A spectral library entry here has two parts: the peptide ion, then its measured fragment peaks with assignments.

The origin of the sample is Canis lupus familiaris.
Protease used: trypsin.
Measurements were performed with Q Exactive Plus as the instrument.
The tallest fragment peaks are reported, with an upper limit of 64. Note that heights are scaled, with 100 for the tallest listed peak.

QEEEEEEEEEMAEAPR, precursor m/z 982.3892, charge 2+
101.072(11) a1
102.055(49) imm(E)
112.087(7) imm(R-NH3)
115.087(7)
133.042(8)
138.055(48)
144.065(8)
155.081(6)
167.081(10)
168.065(16)
175.119(30) y1
186.075(11)
195.076(23)
201.087(6) internal-AE
204.086(22)
212.103(36)
212.139(5)
213.087(24)
230.113(23) a2
230.170(18)
240.098(37) b2-H2O
241.082(100) b2-NH3
255.144(28) y2-NH3
258.109(29) b2
259.092(63) internal-EE
272.124(5) internal-AEA
272.171(36) y2
324.118(8)
326.184(9) y3-NH3
332.128(5) internal-EMA
342.129(10)
343.209(56) y3
352.114(27)
369.140(20) b3-H2O
370.123(50) b3-NH3
376.274(6)
387.150(10) b3
388.136(23) internal-EEE
463.146(8)
472.249(12) y4
481.155(10)
498.181(12) b4-H2O
499.168(22) b4-NH3
543.290(23) y5
610.201(5)
627.227(8) b5-H2O
628.212(9) b5-NH3
674.327(20) y6
742.382(8)
757.261(7) b6-NH3
803.369(18) y7
914.413(5) y8-H2O
932.418(28) y8
964.362(9)
964.880(6)
973.384(32) parent-H2O++
1061.457(28) y9
1190.497(26) y10
1302.518(6) y11-NH3
1319.529(33) y11
1448.589(21) y12
1449.553(9)
1577.600(14)
1706.639(12)
How sure: near certain, 99%

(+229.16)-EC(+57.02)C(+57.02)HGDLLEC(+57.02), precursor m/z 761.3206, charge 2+
110.072(16) imm(H)
116.016(2)
133.043(4) imm(C(cam))
138.055(2)
144.065(2)
162.022(3)
173.149(3)
175.120(2)
176.160(3)
179.048(12) y1
181.061(2)
188.159(3)
204.086(2)
215.140(2) internal-LE-CO
230.170(31) tag ion
243.135(2) internal-LE
286.140(2) internal-GDL
289.208(2)
290.081(11) y2-H2O
308.090(2) y2
310.115(3) internal-HGD
317.202(3)
359.212(3) b1
363.166(2)
376.276(11)
386.223(3)
394.673(19)
408.671(9)
437.180(9) b5++
458.701(4)
485.689(2) b6-H2O++
494.195(5)
494.695(100) b6++
505.319(3)
519.243(4) b2
531.298(2)
537.239(15)
551.236(23) b7++
588.261(2)
593.782(2)
607.779(5) b8++
619.405(2)
651.280(5) a3
672.300(4) b9++
679.274(9) b3
696.376(2)
702.374(13)
711.381(26)
720.385(19)
733.389(2)
751.860(2)
788.333(3) a4
816.331(3) b4
988.382(8) b6
1064.483(2)
1101.468(3) b7
1246.614(2)
1248.608(2)
1249.606(2)
1263.612(2)
1264.628(3)
1266.618(2)
1267.619(2)
1365.635(2)
How sure: near certain, 99%

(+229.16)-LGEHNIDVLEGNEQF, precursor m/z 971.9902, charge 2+
101.071(6) imm(Q)
102.055(5) imm(E)
110.072(15) imm(H)
120.081(10) imm(F)
121.028(6)
136.076(6)
138.055(65)
144.065(6)
166.086(8) y1
167.033(4)
168.065(19)
172.071(5) internal-GN
186.076(14)
204.086(30)
230.170(34) tag ion
231.112(6)
240.098(11)
243.134(5) internal-LE
244.092(4) internal-NE
274.092(10)
276.134(18) y2-H2O
277.116(11) y2-NH3
283.103(5) internal-EGN-H2O
284.086(4)
294.144(4) y2
301.114(9) internal-EGN
315.259(4) a1
333.692(12)
343.253(10) b1
366.137(4)
376.275(14)
390.713(34)
412.145(6)
430.285(6)
433.257(7)
447.257(10)
450.255(4)
495.761(5) b7-H2O++
496.257(10) b7-NH3++
504.266(7)
504.769(100) b7++
529.318(16) b3
540.307(9)
543.236(4)
543.369(6)
548.323(9)
554.304(33) b8++
610.846(9) b9++
638.379(5) a4
666.377(13) b4
675.367(8) b10++
761.395(5)
780.423(15) b5
781.414(5)
825.424(8) b13++
825.915(5)
893.506(10) b6
1008.530(39) b7
1079.599(5) a8
1107.597(17) b8
1108.613(8)
1220.685(11) b9
1349.729(8) b10
1350.710(4)
How sure: near certain, 99%